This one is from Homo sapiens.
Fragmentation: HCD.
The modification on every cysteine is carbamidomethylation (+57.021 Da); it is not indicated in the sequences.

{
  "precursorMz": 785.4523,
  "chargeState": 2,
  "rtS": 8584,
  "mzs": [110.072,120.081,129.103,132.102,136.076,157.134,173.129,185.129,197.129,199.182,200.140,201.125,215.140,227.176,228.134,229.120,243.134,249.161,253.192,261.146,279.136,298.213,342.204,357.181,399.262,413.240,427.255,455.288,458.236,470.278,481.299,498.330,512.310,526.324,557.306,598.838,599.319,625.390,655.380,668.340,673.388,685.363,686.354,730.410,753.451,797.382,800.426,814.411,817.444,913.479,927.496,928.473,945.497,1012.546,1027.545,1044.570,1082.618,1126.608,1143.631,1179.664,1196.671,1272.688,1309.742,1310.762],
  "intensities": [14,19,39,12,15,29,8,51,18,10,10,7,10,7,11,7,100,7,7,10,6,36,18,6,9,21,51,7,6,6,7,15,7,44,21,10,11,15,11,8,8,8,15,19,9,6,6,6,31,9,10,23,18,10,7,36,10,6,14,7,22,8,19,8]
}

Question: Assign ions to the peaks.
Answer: 243.134 = y2-H2O; 427.255 = b4; 185.129 = b2; 526.324 = b5; 1044.570 = y10; 298.213 = b3; 817.444 = y8; 157.134 = a2; 928.473 = y9-NH3; 1196.671 = b12; 1309.742 = b13; 730.410 = y7; 945.497 = y9; 342.204 = int. LEV; 498.330 = a5; 625.390 = b6; 1143.631 = y11; 132.102 = y1; 228.134 = int. VQ; 655.380 = b13++; 1082.618 = b11; 598.838 = b12++; 200.140 = int. VQ-CO; 261.146 = y2; 927.496 = y9-H2O; 199.182 = int. LL-CO; 399.262 = a4; 753.451 = b7; 673.388 = y6; 1272.688 = y12; 455.288 = int. LLEV; 201.125 = int. EV-CO; 1027.545 = y10-NH3; 227.176 = int. LL; 229.120 = int. EV; 1126.608 = y11-NH3; 800.426 = y8-NH3

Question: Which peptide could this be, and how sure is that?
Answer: ALLEVVQSGGKNIEL
P(correct): 0.99
Could also be: n/a

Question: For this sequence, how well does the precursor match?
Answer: theoretical_mz=785.4460; error=+8.1 ppm.